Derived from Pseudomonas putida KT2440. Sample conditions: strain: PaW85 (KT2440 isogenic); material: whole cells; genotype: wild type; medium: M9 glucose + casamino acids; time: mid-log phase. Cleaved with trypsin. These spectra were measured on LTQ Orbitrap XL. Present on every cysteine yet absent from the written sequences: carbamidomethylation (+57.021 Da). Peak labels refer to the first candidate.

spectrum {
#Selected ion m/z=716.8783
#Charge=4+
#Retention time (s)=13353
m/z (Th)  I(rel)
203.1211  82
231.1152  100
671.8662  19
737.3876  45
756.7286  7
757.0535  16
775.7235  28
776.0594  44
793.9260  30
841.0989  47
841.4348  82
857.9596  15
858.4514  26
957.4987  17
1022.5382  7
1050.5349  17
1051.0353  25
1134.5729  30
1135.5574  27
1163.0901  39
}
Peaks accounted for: 671.8662 y11++; 737.3876 y12++ +M; 793.9260 y13++ +L; 857.9596 y14++ +Q; 957.4987 y16++ +AQ; 1050.5349 y18++ +GE; 1134.5729 y20++ +PA; 756.7286 y20+++; 1163.0901 y21++ +G; 775.7235 y21+++; 841.0989 y23+++ +PV; 231.1152 b2 +MV; 1022.5382 b11; 203.1211 a2; 776.0594 y21+++ iso1; 841.4348 y23+++ iso1; 1051.0353 y18++ iso1
Ranked matches:
1. MVIPVGPAGEAQQLMLIVREEHGFSR: 0.90
PTMs: none | Share of listed intensity explained: 90% | Species: Pseudomonas putida